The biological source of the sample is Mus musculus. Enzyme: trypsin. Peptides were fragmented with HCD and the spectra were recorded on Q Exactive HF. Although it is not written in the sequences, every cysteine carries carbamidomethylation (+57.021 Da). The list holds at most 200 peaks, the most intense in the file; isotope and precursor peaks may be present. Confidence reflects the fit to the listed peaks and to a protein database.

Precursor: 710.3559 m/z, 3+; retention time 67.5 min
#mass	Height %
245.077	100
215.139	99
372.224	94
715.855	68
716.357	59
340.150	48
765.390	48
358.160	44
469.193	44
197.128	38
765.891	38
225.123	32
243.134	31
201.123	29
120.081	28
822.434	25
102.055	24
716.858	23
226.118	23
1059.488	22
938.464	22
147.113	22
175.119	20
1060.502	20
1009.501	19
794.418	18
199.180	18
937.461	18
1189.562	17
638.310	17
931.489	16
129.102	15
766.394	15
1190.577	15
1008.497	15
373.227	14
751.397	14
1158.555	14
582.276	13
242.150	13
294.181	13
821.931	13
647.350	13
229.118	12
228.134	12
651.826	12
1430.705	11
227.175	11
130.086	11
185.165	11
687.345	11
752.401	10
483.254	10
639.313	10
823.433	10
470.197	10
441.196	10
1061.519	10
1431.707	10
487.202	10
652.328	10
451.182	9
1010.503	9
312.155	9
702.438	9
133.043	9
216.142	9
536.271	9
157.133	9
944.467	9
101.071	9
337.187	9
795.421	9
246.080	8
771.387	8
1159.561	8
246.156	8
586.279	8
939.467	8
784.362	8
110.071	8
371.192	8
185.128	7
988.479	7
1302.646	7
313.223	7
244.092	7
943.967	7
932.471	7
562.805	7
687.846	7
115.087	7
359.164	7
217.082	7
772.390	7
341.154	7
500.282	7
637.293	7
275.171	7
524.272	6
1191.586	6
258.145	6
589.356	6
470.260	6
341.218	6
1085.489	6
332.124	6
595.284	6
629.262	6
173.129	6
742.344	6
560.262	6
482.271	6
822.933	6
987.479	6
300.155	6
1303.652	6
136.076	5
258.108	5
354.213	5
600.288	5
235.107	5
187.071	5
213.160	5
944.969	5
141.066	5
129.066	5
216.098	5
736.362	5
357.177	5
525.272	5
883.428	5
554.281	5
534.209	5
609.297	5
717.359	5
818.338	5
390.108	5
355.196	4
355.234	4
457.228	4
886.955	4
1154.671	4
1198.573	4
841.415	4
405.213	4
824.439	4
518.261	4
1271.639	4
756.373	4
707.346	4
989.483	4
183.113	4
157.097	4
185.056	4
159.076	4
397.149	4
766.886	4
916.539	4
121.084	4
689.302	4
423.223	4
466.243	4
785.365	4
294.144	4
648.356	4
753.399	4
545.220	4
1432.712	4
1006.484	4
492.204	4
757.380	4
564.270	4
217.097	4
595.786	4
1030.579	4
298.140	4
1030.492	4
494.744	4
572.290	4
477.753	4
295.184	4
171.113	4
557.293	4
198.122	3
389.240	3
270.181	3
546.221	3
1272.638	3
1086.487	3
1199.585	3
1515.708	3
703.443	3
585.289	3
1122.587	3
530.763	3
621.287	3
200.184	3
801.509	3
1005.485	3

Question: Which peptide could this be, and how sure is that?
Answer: ELDELVGAIEEHFFQPQK, probability 99%

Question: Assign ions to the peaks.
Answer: 101.071: imm. Q | 102.055: a(1) | 110.071: imm. H | 120.081: imm. F | 121.084: imm. F isotope | 129.066: internal-GA | 129.102: y(1)-18 | 130.086: y(1)-17 | 147.113: y(1) | 157.097: internal-VG | 157.133: internal-AI-28 | 185.128: internal-AI | 185.165: internal-LV-28 | 198.122: internal-QP-28 | 213.160: internal-LV | 215.139: a(2) | 216.142: a(2) isotope | 217.082: internal-DE-28 | 225.123: b(2)-18 | 226.118: internal-QP | 228.134: internal-VGA | 242.150: internal-GAI | 243.134: b(2) | 245.077: internal-DE | 246.080: internal-DE isotope | 258.145: y(2)-17 | 270.181: internal-LVG | 275.171: y(2) | 340.150: b(3)-18 | 341.154: b(3)-18 isotope | 341.218: internal-LVGA | 354.213: y(3)-18 | 355.196: y(3)-17 | 358.160: b(3) | 359.164: b(3) isotope | 371.192: internal-GAIE | 372.224: y(3) | 373.227: y(3) isotope | 457.228: internal-DELV | 466.243: y(7)^2 | 469.193: b(4)-18 | 470.197: b(4)-18 isotope | 482.271: y(4)-18 | 483.254: y(4)-17 | 487.202: b(4) | 500.282: y(4) | 530.763: y(8)^2 | 560.262: internal-HFFQ | 572.290: a(5) | 582.276: b(5)-18 | 586.279: y(9)-18^2 | 595.284: y(9)^2 | 595.786: y(9)^2 isotope | 600.288: b(5) | 647.350: y(5) | 648.356: y(5) isotope | 651.826: y(10)^2 | 652.328: y(10)^2 isotope | 687.345: y(11)^2 | 687.846: y(11)^2 isotope | 707.346: y(12)-17^2 | 715.855: y(12)^2 | 716.357: y(12)^2 isotope | 716.858: y(12)^2 2nd isotope | 717.359: y(12)^2 3rd isotope | 756.373: b(7) | 757.380: b(7) isotope | 765.390: y(13)^2 | 765.891: y(13)^2 isotope | 766.394: y(13)^2 2nd isotope | 794.418: y(6) | 795.421: y(6) isotope | 821.931: y(14)^2 | 822.434: y(14)^2 isotope | 822.933: y(14)^2 2nd isotope | 823.433: y(14)^2 3rd isotope | 943.967: y(16)^2 | 944.467: y(16)^2 isotope | 944.969: y(16)^2 2nd isotope | 1189.562: y(9) | 1198.573: b(11) | 1199.585: b(11) isotope | 1302.646: y(10) | 1303.652: y(10) isotope | 1430.705: y(12) | 1431.707: y(12) isotope | 1432.712: y(12) 2nd isotope
Another precursor seems to contribute: DICNDVLSLLEK [z=2] - 229.118: b(2) | 389.240: y(3) | 589.356: y(5) | 702.438: y(6) | 801.509: y(7) | 916.539: y(8) | 1030.492: b(9) | 1030.579: y(9)